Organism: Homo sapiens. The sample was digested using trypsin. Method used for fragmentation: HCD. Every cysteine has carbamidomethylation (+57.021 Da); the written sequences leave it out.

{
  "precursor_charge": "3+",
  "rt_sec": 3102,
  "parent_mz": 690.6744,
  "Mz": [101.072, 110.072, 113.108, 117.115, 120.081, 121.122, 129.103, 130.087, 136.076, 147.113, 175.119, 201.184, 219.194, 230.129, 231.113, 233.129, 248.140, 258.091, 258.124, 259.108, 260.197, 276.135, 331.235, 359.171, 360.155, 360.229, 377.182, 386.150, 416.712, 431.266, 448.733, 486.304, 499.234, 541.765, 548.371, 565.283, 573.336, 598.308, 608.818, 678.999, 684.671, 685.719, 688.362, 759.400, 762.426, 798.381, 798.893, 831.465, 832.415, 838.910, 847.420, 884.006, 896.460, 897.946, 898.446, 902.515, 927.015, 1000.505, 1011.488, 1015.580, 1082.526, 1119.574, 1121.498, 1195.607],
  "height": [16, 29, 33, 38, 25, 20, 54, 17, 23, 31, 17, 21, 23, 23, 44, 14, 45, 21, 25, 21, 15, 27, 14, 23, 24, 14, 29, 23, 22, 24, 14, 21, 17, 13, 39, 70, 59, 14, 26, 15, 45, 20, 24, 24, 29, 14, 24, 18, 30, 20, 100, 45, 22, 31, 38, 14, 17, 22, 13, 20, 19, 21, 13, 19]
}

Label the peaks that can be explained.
{"y1": 147.11, "y4": 486.30, "y5": 573.34, "y6": 688.36, "y7": 759.40, "y8": 896.46, "y8²⁺": 448.73, "y9": 1011.49, "y10": 1082.53, "y10²⁺": 541.77, "y11": 1195.61, "y11²⁺": 598.31, "y14²⁺": 798.89, "y15²⁺": 847.42, "y15³⁺": 565.28, "y16²⁺": 897.95, "b2": 276.14, "b3": 377.18, "y1-H2O": 129.10, "y1-NH3": 130.09, "y15-NH3²⁺": 838.91, "b2-H2O": 258.12, "b2-NH3": 259.11, "b3-H2O": 359.17, "b3-NH3": 360.16, "a1": 101.07, "a2": 248.14, "parent-H2O³⁺": 684.67, "int. PC": 258.09, "int. PCQ": 386.15, "int. PCQL": 499.23, "imm(H)": 110.07, "imm(F)": 120.08, "y16²⁺ 13C": 898.45}

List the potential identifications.
QFTPCQLLADHAN(deam)SPNKK [0.99]